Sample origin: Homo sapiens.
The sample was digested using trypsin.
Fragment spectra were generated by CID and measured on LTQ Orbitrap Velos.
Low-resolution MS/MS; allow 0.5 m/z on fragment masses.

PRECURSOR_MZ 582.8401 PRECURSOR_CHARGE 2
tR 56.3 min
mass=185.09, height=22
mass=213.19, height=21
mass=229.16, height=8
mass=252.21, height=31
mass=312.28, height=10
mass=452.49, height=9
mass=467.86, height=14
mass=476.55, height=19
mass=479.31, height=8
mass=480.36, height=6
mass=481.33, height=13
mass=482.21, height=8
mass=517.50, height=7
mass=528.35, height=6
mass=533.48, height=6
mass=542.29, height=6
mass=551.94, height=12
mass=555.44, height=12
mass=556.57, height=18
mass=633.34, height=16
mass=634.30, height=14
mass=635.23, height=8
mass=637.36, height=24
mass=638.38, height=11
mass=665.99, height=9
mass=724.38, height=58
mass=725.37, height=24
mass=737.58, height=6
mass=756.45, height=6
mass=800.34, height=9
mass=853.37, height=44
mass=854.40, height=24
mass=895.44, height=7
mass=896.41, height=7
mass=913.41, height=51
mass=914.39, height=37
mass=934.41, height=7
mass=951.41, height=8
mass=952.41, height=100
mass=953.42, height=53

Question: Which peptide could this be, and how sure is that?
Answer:
1) VIVESASNIPK(+8.01), very strong, 99%

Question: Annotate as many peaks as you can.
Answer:
| m/z | ion |
|---|---|
| 185.09 | a2 |
| 213.19 | b2 |
| 252.21 | y2 |
| 312.28 | b3 |
| 467.86 | y9-H2O 2+ |
| 479.31 | y4 |
| 528.35 | b5 |
| 533.48 | y10 2+ |
| 637.36 | y6 |
| 638.38 | y6 iso1 |
| 724.38 | y7 |
| 725.37 | y7 iso1 |
| 800.34 | b8 |
| 853.37 | y8 |
| 854.40 | y8 iso1 |
| 895.44 | b9-H2O |
| 913.41 | b9 |
| 914.39 | b9 iso1 |
| 934.41 | y9-H2O |
| 952.41 | y9 |
| 953.42 | y9 iso1 |